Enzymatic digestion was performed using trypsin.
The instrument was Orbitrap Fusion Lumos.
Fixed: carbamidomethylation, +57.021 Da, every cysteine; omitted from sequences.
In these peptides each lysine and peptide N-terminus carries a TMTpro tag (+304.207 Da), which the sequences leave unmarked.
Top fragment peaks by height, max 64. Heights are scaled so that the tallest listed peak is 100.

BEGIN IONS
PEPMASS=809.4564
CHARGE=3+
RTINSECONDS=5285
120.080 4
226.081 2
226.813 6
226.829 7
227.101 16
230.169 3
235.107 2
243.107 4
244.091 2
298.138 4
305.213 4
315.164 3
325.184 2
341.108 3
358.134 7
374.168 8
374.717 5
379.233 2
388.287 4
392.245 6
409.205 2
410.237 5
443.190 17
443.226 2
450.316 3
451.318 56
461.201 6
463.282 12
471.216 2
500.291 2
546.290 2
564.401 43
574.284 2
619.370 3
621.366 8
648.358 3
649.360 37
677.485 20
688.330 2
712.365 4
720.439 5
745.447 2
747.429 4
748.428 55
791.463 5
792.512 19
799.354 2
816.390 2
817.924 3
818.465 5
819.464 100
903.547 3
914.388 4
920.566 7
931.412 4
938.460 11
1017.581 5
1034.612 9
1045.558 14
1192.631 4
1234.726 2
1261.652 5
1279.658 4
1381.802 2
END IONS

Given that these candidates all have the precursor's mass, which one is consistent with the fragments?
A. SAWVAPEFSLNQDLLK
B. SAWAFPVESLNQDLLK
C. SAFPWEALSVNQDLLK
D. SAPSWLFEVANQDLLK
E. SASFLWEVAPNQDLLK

Selected: A, SAWVAPEFSLNQDLLK.

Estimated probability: 99%
Ions assigned: [(819.46, "b5"), (451.32, "y1"), (748.43, "b4"), (564.40, "y2"), (649.36, "b3"), (677.49, "y3"), (792.51, "y4"), (227.10, "internal PE"), (1045.56, "b7"), (463.28, "b2"), (1034.61, "y6"), (621.37, "a3"), (374.17, "internal PEF"), (920.57, "y5"), (358.13, "internal NQD"), (392.25, "b1"), (461.20, "internal PEFS"), (1261.65, "b9-H2O"), (1017.58, "y6-NH3"), (120.08, "immonium F"), (305.21, "cleaved tag"), (298.14, "internal APE"), (1192.63, "b8"), (1279.66, "b9"), (243.11, "internal NQ"), (903.55, "y5-NH3"), (315.16, "internal SLN"), (688.33, "internal PEFSLN"), (471.22, "internal LNQD"), (244.09, "internal QD"), (1234.73, "y8"), (443.23, "internal SLNQ"), (235.11, "internal FS"), (574.28, "internal PEFSL"), (1381.80, "y9")]